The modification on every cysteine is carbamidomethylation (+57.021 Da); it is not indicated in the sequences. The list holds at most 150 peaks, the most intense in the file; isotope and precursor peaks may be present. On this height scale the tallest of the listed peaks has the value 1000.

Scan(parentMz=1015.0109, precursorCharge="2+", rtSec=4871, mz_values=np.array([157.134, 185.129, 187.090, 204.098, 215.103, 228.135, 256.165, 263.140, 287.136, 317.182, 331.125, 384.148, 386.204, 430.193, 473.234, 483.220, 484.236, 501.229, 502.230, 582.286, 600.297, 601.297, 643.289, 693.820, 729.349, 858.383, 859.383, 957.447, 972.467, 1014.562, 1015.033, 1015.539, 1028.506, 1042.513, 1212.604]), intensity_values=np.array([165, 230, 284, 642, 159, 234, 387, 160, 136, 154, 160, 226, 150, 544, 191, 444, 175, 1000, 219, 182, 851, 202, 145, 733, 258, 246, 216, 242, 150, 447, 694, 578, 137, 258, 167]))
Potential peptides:
- DVSGAAVGSAEEIEAALAALNA, probability 0.90
Theoretical neutral mass: 2028.0011 Da | From protein: Malonyl CoA-acyl carrier protein transacylase (fabD, Q57ER0) | Neutral mass: 2028.007 Da | Order not fixed by the main ion series: D1-V2, S3-A5, G8-A19, N21-A22
Marked peaks: 157.134 [internal-AL-CO] | 185.129 [internal-AL] | 204.098 [y2+] | 215.103 [b2+] | 228.135 [internal-LN] | 256.165 [internal-AAL] | 287.136 [internal-SGAA] | 317.182 [y3+] | 430.193 [b5+] | 473.234 [a6+] | 483.220 [b6-H2O+] | 501.229 [b6+] | 502.230 [b6+ M+1] | 582.286 [b7-H2O+] | 600.297 [b7+] | 601.297 [b7+ M+1]

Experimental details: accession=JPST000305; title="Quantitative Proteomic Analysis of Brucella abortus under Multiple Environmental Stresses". Derived from Brucella abortus. Sample details: strain: 104-M; material: cells. The proteins underwent trypsin digestion. Run on Q Exactive.